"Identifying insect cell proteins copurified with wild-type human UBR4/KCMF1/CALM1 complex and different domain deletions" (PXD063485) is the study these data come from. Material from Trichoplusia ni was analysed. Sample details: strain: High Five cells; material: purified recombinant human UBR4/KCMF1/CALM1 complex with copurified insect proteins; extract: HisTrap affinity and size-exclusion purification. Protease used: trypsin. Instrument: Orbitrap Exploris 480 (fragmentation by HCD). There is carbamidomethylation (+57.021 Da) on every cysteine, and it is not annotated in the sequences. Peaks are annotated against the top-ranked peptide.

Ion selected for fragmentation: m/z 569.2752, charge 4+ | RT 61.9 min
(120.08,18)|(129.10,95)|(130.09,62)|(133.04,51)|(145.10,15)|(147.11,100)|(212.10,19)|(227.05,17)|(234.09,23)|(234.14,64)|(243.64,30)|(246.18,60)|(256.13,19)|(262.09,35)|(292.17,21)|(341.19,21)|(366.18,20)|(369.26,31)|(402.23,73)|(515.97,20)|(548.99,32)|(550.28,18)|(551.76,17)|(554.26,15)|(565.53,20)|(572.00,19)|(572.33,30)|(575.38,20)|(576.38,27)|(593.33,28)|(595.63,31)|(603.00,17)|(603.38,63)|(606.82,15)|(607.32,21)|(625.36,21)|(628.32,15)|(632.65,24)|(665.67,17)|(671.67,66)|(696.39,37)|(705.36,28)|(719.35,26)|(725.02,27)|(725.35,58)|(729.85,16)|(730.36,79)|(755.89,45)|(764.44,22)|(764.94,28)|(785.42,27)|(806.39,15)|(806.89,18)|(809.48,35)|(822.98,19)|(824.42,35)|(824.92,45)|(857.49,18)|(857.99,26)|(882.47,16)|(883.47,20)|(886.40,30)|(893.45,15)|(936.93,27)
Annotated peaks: 147.11 [y1 +K], 234.14 [y2 +S], 402.23 [y4 +PA], 705.36 [y12^2], 755.89 [y13^2 +T], 824.42 [y14^2 +H], 595.63 [y15^3 +H], 671.67 [y17^3 +VE], 725.02 [y18^3 +C], 262.09 [b2 +TC], 936.93 [b15^2], 129.10 [y1-H2O], 130.09 [y1-NH3], 234.09 [a2], 256.13 [int PAS], 366.18 [int VEH], 120.08 [imm F], 133.04 [imm C(cam)], 725.35 [y18^3 isotope], 824.92 [y14^2 isotope]
Ranking:
1) TCVEHHTFFRLMSPEPASK, probability 99%
Formula: C100H152N28O29S2 | Precursor mass error: -0.2 ppm | Matched intensity: 46% | Measured neutral mass: 2273.072 Da